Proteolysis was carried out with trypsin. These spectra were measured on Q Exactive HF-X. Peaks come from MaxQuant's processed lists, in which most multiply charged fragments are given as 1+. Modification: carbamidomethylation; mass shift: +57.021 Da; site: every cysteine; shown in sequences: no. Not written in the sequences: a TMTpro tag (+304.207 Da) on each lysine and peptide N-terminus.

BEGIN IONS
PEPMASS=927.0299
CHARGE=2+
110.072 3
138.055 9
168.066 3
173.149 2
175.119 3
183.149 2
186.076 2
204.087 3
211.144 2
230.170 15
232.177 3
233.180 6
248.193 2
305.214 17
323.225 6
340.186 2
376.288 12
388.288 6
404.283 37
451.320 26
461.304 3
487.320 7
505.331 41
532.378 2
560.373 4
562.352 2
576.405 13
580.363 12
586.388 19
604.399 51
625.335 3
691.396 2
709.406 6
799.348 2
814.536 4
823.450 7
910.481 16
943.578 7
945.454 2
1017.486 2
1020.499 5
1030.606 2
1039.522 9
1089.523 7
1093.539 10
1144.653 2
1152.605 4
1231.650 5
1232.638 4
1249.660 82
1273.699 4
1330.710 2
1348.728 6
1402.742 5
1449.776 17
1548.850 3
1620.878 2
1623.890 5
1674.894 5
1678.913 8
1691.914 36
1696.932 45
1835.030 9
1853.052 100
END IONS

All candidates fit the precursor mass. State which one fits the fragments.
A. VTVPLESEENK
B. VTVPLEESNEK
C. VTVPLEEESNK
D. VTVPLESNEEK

Selected: D, VTVPLESNEEK. Matching the b and y ions to the spectrum gives 16 for A, 16 for B, 14 for C and 20 for D.

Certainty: 99%
Assigned peaks: 183.149 (internal PL-CO); 211.144 (internal PL); 305.214 (whole tag); 340.186 (internal PLE); 376.288 (a1); 404.283 (b1); 451.320 (y1); 487.320 (b2-H2O); 505.331 (b2); 562.352 (y2-H2O); 576.405 (a3); 580.363 (y2); 586.388 (b3-H2O); 604.399 (b3); 625.335 (y8++); 691.396 (y3-H2O); 709.406 (y3); 814.536 (b5); 823.450 (y4); 910.481 (y5); 943.578 (b6); 1030.606 (b7); 1039.522 (y6); 1144.653 (b8); 1152.605 (y7); 1231.650 (y8-H2O); 1232.638 (y8-NH3); 1249.660 (y8); 1273.699 (b9); 1330.710 (y9-H2O); 1348.728 (y9); 1402.742 (b10); 1449.776 (y10); 1853.052 (precursor)